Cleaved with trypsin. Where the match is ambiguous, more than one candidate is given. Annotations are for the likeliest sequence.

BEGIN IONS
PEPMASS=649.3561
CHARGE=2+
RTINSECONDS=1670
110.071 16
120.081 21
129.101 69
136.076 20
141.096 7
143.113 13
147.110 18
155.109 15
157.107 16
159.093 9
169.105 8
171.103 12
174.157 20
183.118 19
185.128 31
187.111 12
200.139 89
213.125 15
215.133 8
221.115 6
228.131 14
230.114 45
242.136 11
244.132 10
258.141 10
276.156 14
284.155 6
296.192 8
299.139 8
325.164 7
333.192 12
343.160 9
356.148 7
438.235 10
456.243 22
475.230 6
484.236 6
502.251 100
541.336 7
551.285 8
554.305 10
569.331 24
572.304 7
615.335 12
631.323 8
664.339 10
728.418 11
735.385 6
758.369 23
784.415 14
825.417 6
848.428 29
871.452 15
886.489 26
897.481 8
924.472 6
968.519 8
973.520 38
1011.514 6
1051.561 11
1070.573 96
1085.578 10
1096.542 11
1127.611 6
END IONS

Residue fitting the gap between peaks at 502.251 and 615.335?
The gap equals 113.084 and corresponds to leucine or isoleucine (L/I), which has a residue mass of 113.084.

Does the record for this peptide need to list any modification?
Negative.

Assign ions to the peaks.
129.101  y1-H2O
200.139  a2
228.131  b2
276.156  y2
343.160  PSGT internal
356.148  PEE internal
456.243  PSGTL internal
484.236  y4-H2O
502.251  y4
569.331  PSGTLI internal
615.335  y5
728.418  y6
886.489  y8
973.520  y9
1070.573  y10

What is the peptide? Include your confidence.
  NLPSGTLIPEEK: 0.99

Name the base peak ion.
The ion y4 gives the peak at m/z 502.251; it corresponds to the last 4 residues (PEEK), charge 1+.